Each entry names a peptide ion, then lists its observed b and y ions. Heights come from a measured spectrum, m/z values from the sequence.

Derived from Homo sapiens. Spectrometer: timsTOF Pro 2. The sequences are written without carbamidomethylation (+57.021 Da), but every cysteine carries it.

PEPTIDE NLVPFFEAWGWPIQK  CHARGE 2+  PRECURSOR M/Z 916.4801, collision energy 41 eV
228.13 69 b2
327.20 999 b3
485.31 718 y4
671.39 475 y5
728.41 337 y6
847.43 281 b7
914.49 250 y7
918.47 712 b8
985.53 537 y8
1114.57 62 y9
1261.64 293 y10
1408.70 62 y11
1505.76 475 y12
1557.79 62 b13
1604.83 156 y13

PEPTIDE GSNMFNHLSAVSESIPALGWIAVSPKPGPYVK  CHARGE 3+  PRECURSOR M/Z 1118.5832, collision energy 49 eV
571.83 363 y11 2+
628.37 166 y12 2+
660.37 999 y6
721.41 590 y13 2+
787.87 182 b15 2+
788.47 696 y7
836.39 651 b16 2+
890.51 166 y17 2+
901.40 515 b8
972.55 787 y9
1071.62 878 y10
1098.61 166 y21 2+
1142.66 151 y11
1255.74 166 y12
1374.61 151 b13
1574.73 348 b15

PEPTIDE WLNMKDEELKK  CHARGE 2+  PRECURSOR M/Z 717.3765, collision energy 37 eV
275.21 375 y2
300.17 694 b2
388.29 541 y3
414.21 999 b3
517.33 305 y4
646.38 541 y5
761.40 597 y6
788.38 291 b6
889.50 555 y7
917.42 278 b7
1020.54 333 y8
1046.46 694 b8
1134.58 902 y9
1159.55 153 b9
1247.67 139 y10
1287.64 139 b10

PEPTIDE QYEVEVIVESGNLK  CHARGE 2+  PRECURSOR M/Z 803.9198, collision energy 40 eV
374.24 999 y3
421.17 675 b3
518.29 376 y5
520.24 506 b4
647.34 143 y6
649.28 389 b5
746.40 169 y7
748.35 363 b6
859.49 882 y8
958.56 285 y9
1087.60 143 y10
1186.67 208 y11
1315.71 402 y12

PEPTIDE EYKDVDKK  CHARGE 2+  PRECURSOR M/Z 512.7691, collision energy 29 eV
275.21 714 y2
390.23 500 y3
489.30 614 y4
536.24 642 b4
604.33 999 y5
635.30 157 b5
732.43 143 y6

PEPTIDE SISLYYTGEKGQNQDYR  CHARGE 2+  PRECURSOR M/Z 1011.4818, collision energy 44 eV
288.16 999 b3
338.18 112 y2
401.24 415 b4
453.21 864 y3
581.27 123 y4
695.31 550 y5
880.39 236 y7
1008.49 606 y8
1137.53 438 y9
1142.57 561 b10
1194.55 225 y10
1295.60 225 y11
1327.65 146 b12
1458.66 528 y12
1684.78 112 b15

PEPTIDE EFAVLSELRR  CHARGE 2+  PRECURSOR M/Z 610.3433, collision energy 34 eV
277.12 999 b2
348.16 621 b3
447.22 554 b4
660.38 162 y5
773.46 716 y6
872.53 756 y7
889.47 864 b8
943.57 567 y8
1045.57 405 b9